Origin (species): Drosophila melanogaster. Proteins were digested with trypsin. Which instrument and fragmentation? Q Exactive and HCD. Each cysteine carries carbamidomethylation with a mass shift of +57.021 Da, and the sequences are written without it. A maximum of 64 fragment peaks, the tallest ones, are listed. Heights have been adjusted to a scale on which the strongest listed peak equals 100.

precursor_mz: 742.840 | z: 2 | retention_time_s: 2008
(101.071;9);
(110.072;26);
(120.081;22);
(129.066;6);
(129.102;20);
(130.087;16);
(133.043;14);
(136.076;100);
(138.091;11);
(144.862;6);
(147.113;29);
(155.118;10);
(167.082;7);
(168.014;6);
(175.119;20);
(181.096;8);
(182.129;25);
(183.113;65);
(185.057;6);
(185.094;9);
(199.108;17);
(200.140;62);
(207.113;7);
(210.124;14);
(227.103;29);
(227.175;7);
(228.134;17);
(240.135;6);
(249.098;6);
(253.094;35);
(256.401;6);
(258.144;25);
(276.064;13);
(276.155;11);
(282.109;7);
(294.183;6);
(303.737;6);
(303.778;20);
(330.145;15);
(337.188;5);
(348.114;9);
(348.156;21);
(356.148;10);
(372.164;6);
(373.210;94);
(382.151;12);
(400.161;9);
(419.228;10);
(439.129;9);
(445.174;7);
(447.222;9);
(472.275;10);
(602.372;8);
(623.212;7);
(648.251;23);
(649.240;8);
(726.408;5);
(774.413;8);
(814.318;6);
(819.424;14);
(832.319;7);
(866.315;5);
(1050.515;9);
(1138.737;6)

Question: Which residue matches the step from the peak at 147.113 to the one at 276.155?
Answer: Here the gap is 129.042, a match for glutamate (E) with its residue mass of 129.043.

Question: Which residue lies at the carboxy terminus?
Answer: K, lysine.

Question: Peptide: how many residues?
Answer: Number of residues: 12.

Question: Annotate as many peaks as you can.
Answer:
m/z 101.071: a1
m/z 129.102: y1-H2O
m/z 130.087: y1-NH3
m/z 133.043: immonium C(cam)
m/z 136.076: immonium Y
m/z 147.113: y1
m/z 167.082: int. PS-H2O
m/z 185.094: int. PS
m/z 199.108: int. PE-CO
m/z 200.140: a2
m/z 210.124: b2-H2O
m/z 227.103: int. PE
m/z 228.134: b2
m/z 258.144: y2-H2O
m/z 276.064: int. CD
m/z 276.155: y2
m/z 330.145: int. PSY-H2O
m/z 348.156: int. PSY
m/z 373.210: y3
m/z 439.129: int. YCD
m/z 447.222: int. PSYV
m/z 472.275: y4
m/z 648.251: b5-H2O
m/z 819.424: y7

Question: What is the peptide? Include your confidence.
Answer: QVYCDPSYVPEK (0.99)

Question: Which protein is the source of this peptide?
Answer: Rab GDP dissociation inhibitor (Gdi, Q9VLB7), residues 279 to 290.

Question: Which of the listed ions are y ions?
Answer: y1, y2, y3, y4 and y7.

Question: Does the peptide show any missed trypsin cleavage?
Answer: No site was missed.

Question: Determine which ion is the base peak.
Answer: You are looking at immonium Y at m/z 136.076, which corresponds to the immonium ion of tyrosine.